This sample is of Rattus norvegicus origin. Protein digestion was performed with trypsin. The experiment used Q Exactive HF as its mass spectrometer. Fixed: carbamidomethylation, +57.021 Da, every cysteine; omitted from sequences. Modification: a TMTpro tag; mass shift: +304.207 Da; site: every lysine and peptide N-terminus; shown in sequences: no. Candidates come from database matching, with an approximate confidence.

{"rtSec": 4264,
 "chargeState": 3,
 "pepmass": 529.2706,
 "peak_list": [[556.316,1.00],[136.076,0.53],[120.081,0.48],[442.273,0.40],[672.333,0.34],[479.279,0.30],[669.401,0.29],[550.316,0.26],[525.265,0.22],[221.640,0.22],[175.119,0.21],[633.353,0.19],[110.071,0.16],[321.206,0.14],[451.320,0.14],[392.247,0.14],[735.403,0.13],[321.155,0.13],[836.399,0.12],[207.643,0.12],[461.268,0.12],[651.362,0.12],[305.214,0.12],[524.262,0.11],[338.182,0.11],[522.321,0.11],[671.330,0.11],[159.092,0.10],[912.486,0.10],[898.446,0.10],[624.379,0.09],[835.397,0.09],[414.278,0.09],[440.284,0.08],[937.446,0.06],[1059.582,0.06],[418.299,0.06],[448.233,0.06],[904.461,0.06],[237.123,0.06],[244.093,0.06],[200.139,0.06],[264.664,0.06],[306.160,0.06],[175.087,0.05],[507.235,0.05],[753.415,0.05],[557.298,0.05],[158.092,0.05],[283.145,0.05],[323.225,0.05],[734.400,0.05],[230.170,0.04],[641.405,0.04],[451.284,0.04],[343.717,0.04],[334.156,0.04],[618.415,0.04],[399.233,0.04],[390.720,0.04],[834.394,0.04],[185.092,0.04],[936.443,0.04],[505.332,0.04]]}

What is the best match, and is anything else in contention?
- SSATTYFWYR - 0.99

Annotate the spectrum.
175.12 y1, 338.18 y2, 524.26 y3, 671.33 y4, 834.39 y5, 392.25 b1, 479.28 b2, 550.32 b3, 651.36 b4, 158.09 y1-NH3, 321.16 y2-NH3, 507.24 y3-NH3, 461.27 b2-H2O, 633.35 b4-H2O, 734.40 b5-H2O, 451.28 a2, 522.32 a3, 120.08 immonium F, 136.08 immonium Y, 159.09 immonium W, 305.21 cleaved tag

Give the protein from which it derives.
Sodium-dependent neutral amino acid transporter SLC6A17 (Slc6a17, P31662), residues 199 to 208.

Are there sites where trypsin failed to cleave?
No site was missed.

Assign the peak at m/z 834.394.
The peak at m/z 834.394 comes from y5, that is, the last 5 residues (YFWYR), charge 1+.